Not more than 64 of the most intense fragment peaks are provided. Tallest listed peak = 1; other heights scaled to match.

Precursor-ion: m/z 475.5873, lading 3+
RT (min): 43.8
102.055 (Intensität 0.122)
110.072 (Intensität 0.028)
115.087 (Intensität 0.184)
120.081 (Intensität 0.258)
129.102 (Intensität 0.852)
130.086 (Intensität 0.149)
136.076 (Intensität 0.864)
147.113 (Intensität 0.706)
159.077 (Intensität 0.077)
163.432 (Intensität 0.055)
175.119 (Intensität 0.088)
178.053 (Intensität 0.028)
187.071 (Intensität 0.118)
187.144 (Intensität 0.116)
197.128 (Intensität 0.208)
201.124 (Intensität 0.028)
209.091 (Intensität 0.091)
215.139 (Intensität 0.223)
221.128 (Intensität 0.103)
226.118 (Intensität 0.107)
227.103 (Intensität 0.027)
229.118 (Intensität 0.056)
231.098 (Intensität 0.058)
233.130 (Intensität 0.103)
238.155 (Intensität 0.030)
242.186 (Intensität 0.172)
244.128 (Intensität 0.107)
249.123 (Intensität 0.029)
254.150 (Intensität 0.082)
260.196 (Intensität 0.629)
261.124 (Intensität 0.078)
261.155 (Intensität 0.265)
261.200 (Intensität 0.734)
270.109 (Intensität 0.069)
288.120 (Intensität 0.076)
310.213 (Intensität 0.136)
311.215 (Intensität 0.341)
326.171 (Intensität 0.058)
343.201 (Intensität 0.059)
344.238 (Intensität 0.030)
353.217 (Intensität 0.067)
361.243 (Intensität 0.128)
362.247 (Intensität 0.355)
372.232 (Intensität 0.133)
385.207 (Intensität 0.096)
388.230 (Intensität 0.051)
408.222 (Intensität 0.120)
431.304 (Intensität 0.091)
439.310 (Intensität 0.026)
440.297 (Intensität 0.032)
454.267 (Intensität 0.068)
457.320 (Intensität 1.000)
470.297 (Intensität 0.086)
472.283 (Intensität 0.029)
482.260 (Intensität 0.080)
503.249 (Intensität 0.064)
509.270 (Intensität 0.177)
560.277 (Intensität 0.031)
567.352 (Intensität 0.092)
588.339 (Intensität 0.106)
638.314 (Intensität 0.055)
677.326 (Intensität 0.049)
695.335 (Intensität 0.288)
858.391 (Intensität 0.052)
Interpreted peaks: y1 +K at 147.113, y2 +N at 261.155, y3 +F at 408.222, y4 +T at 509.270, y5 +E at 638.314, y6 +G at 695.335, y7 +Y at 858.391, b2 +LK at 242.186, b4 +VE at 470.297, b5 +P at 567.352, y1-H2O at 129.102, y1-NH3 at 130.086, y2-NH3 at 244.128, y6-H2O at 677.326, internal GET-H2O at 270.109, internal GET at 288.120, internal VEP at 326.171, internal KVEP at 454.267, imm E at 102.055, imm F at 120.081, imm Y at 136.076
Best hit: LKVEPYGETFNK
Estimated confidence: very strong
Next best: none close
Modified residues: none; Intensity explained: 43%; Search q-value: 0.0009

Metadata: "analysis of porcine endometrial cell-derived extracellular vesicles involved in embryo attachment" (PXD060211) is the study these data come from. Sample: Sus scrofa domesticus. Recorded for this sample: strain: primary endometrial cells; material: extracellular vesicles from cell culture medium; medium: DMEM without fetal bovine serum. Digestion was done with trypsin. MS instrument: Q Exactive.